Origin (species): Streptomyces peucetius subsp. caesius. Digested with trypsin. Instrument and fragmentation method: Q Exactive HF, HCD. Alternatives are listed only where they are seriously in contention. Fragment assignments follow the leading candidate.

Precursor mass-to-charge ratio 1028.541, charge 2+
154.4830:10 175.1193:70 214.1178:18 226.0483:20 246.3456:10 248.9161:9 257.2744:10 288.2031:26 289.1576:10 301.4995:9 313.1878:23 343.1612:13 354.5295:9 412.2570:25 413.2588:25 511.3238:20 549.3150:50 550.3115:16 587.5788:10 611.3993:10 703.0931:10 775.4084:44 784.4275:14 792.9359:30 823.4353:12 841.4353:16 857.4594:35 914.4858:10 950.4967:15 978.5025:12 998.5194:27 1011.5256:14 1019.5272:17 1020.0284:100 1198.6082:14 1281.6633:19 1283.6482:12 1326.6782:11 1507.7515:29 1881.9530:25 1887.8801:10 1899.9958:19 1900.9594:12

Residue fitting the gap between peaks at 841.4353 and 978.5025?
Taking the difference yields 137.0672, in agreement with histidine (H), residue mass 137.0589.

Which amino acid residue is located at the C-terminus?
Residue: arginine (R).

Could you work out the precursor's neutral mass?
Taking the proton mass 1.00728 off the m/z and then multiplying by 2 gives 2055.067 Da.

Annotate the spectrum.
175.1193 = y1; 289.1576 = y2; 549.3150 = y4; 775.4084 = y6; 792.9359 = y12^2; 857.4594 = y13^2; 214.1178 = b2; 343.1612 = b3; 841.4353 = b7; 978.5025 = b8; 1281.6633 = b10; 1507.7515 = b12; 1881.9530 = b15; 914.4858 = y7-17; 1198.6082 = y9-17; 1326.6782 = y10-17; 784.4275 = y12-17^2; 823.4353 = b7-18; 950.4967 = a8; 1019.5272 = parent-18^2; 1020.0284 = parent-17^2

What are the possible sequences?
VNEELKQHFRPEFLNR, probability 99%

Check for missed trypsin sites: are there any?
1, located after K6.

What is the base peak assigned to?
At m/z 1020.0284 the ion is parent-17^2, which denotes the whole peptide after loss of ammonia.